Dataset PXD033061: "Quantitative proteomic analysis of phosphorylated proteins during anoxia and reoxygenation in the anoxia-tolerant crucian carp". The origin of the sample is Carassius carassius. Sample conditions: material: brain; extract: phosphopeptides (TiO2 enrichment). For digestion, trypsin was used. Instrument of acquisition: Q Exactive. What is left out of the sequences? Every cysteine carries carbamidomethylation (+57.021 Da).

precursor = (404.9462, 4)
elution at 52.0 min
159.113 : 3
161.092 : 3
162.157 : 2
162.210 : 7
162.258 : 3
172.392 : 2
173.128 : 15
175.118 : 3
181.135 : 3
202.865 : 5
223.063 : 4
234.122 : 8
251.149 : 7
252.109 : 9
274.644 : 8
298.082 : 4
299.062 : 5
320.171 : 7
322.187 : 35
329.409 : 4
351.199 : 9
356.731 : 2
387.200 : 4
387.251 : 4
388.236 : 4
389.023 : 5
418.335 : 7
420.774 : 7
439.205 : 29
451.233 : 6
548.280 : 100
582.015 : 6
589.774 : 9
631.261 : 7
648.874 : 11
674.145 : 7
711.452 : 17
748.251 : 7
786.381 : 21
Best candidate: TSIHNFMTHPEFR
Probability correct: 0.99
Mods: none
Chemical formula: C72H105N21O20S
Monoisotopic mass: 1615.7565 Da
Mass error: -0.5 ppm
Measured neutral mass: 1615.756 Da
Labelled peaks:
a2 161.092
y1 175.118
int. IH 251.149
int. HN 252.109
y4 2+ 274.644
y2 322.187
y10 3+ 439.205
y3 451.233
y4 548.280
y9 2+ 589.774
y6 786.381